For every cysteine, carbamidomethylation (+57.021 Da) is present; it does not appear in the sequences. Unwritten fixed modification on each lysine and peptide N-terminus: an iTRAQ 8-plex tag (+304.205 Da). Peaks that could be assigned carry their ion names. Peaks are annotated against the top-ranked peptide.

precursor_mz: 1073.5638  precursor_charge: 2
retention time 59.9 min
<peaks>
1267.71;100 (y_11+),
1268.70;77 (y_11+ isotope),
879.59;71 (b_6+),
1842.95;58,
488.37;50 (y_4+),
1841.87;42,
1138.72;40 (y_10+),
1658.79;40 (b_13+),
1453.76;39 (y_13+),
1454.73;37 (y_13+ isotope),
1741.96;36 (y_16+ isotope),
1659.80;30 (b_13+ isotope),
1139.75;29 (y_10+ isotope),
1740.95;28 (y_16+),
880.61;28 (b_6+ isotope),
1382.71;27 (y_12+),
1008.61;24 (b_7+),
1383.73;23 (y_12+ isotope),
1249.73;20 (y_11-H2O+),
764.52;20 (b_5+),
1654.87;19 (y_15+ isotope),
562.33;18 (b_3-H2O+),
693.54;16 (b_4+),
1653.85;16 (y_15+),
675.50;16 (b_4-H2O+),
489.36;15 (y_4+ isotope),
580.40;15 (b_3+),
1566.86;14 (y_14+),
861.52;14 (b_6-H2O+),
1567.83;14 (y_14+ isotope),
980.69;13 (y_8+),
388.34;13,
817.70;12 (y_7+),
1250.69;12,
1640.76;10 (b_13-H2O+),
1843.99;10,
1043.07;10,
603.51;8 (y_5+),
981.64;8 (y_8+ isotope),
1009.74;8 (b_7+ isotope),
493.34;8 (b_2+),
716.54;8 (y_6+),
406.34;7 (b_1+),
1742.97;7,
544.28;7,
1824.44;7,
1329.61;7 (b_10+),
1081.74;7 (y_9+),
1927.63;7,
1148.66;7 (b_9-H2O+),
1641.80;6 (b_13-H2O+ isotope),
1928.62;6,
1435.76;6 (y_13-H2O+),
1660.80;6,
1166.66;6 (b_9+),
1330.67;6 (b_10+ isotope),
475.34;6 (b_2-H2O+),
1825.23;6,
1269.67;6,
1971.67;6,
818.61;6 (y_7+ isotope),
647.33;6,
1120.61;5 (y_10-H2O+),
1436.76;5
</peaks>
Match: TSSIADEGTYTLDSILR [near certain]
Formula: C85[13C]7H152N23[15N]O34
Calculated mass: 2145.1108 Da
Mass error: +1.0 ppm
Cleavages seen: 13 of 16
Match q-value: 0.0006
Neutral mass: 2145.113 Da

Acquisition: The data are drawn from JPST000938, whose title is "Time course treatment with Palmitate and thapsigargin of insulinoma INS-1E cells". Organism(s): Rattus rattus. Sample conditions: material: INS-1E insulinoma cells; strain: INS-1E. The peptides result from digestion with trypsin. The measurements used LTQ Orbitrap Velos as the mass spectrometer and CID for fragmentation. Fragments were measured at unit resolution, so match them within 0.5 m/z.